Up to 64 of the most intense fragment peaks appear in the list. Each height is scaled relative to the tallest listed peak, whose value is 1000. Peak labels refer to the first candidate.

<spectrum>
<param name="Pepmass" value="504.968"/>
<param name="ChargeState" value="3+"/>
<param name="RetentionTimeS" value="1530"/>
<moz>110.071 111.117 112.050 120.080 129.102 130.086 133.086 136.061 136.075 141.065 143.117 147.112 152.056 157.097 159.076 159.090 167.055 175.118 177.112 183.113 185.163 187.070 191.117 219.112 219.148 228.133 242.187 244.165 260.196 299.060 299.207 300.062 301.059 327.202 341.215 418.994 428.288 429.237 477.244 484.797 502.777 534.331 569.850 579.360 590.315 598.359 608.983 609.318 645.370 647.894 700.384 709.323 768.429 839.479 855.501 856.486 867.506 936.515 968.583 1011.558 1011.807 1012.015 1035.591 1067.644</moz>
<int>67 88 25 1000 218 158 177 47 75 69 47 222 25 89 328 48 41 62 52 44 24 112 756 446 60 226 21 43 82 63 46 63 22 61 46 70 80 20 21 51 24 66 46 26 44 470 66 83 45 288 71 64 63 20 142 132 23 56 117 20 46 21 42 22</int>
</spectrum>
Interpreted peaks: 147.112: y1+; 260.196: y2+; 428.288: y4+; 855.501: y8+; 968.583: y9+; 484.797: y9++; 1067.644: y10+; 534.331: y10++; 569.850: y11++; 598.359: y12++; 647.894: y13++; 219.112: b2+; 129.102: y1-H2O+; 130.086: y1-NH3+; 242.187: y2-H2O+; 191.117: a2+; 157.097: int VG; 228.133: int VGA; 327.202: int VGAV; 341.215: int GAVL; 120.080: imm F
Leading candidate: AFVGAVLGDRVPALK - confident, 99%
Mods: none | Molecular formula: C70H117N19O18 | Calculated mass: 1511.8824 Da | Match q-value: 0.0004 | Protein: D,D-heptose 1,7-bisphosphate phosphatase (CCNA_03731, A0A0H3CCB7) | Position in protein: 167-181 | Organism: Caulobacter vibrioides | Order not fixed by the main ion series: A1-F2, G8-V11, P12-A13

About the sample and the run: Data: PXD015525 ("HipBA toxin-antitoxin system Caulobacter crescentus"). Taxonomy: Caulobacter vibrioides NA1000. Digestion of the proteins employed trypsin. Run on Q Exactive, fragmented with HCD.